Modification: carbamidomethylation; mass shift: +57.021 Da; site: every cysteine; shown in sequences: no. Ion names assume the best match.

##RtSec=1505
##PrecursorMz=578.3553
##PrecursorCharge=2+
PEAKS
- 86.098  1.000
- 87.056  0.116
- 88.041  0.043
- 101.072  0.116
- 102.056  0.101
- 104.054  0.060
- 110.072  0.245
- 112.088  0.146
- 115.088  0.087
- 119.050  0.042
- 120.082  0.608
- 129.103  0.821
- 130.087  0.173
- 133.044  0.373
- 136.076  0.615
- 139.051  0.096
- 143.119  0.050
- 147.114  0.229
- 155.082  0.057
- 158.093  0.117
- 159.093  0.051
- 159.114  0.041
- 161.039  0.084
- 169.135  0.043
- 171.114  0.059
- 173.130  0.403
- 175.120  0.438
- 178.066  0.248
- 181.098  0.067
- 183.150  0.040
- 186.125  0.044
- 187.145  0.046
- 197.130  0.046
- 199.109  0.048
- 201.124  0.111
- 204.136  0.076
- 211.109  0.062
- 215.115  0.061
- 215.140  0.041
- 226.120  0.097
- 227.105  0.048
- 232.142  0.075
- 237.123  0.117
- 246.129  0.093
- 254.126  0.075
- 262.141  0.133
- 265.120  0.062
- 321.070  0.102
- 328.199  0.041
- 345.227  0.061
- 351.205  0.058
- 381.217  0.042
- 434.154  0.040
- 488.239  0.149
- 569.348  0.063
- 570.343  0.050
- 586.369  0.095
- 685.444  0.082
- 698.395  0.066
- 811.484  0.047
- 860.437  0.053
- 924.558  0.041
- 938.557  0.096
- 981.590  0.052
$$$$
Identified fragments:
175.12,y1+
232.14,y2+
345.23,y3+
586.37,y5+
685.44,y6+
201.12,b2+
570.34,b5+
698.40,b6+
811.48,b7+
924.56,b8+
981.59,b9+
158.09,y1-NH3+
215.12,y2-NH3+
328.20,y3-NH3+
938.56,y8-NH3+
173.13,a2+
569.35,precursor-H2O++
86.10,imm(L/I)
87.06,imm(N)
101.07,imm(Q)
112.09,imm(R-NH3)
First choice: SLNRVQLLGR (confident, 99%)
PTMs: none
Theoretical neutral mass: 1154.6884 Da
Bond coverage: 7 of 9
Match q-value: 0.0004
Organism: Mus musculus
Order not shown by the fragments: S1-L2, N3-R4

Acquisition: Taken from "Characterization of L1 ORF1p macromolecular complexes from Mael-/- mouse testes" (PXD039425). Derived from Mus musculus. Experimental condition: strain: C57BL/6; material: testis extract; genotype: Mael knockout; time: 3 months of age; treatment: anti-ORF1p immunoprecipitation; rnase treatment: none. enzyme=trypsin. Instrument: Q Exactive (fragmentation by HCD).